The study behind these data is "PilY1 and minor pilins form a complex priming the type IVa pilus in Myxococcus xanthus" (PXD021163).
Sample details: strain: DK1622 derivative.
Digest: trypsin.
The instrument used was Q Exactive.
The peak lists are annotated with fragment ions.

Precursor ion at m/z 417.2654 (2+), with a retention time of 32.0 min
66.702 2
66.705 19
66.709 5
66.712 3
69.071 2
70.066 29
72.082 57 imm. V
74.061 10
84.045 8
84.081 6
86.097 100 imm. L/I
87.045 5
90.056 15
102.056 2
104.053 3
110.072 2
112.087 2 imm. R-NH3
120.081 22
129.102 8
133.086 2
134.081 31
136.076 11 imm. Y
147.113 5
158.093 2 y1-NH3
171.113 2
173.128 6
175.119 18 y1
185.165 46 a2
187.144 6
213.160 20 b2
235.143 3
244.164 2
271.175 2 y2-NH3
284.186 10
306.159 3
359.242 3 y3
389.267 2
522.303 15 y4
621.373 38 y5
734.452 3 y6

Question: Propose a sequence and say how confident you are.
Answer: VIVYALR [confident]

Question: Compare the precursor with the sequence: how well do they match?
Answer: Error in ppm: -1.0 (calculated m/z 417.2658).

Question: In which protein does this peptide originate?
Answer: Membrane protein (mchD, Q1D515), residues 40 to 46.

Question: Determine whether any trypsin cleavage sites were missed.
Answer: None.

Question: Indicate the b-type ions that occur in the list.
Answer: b2.